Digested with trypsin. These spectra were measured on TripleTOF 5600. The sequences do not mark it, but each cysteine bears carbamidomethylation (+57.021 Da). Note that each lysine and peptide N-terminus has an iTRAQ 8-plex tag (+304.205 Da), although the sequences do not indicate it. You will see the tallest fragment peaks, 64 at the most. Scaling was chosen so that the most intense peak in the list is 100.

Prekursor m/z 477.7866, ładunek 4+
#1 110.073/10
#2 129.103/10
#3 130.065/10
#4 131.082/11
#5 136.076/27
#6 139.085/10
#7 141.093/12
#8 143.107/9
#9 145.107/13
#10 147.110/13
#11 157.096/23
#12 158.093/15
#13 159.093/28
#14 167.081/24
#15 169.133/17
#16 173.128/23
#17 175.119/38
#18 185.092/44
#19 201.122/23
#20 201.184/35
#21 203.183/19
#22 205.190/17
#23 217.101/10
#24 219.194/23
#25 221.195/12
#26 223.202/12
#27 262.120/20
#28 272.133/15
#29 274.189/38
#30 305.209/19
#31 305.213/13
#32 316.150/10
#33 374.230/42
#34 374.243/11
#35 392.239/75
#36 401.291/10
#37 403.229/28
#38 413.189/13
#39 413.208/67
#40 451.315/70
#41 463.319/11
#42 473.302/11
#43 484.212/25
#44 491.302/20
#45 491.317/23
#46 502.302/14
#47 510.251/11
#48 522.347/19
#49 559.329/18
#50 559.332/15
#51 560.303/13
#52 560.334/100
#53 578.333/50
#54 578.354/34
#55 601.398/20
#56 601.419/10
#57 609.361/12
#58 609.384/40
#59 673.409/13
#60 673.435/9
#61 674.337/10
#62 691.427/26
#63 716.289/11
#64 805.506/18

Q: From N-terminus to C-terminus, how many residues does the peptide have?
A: Peptide length = 13 residues.

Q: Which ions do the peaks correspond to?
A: y1 451.315, y2 522.347, y3 609.384, y5 805.506, y9++ 609.361, b1 392.239, b2 491.317, b3 578.354, b4 691.427, b2-H2O 473.302, b3-H2O 560.334, b4-H2O 673.409, a2 463.319, internal-SLD 316.150, internal-PSLDP 510.251, tag ion 305.213

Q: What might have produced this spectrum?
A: SVSLPSLDPVSAK - 0.99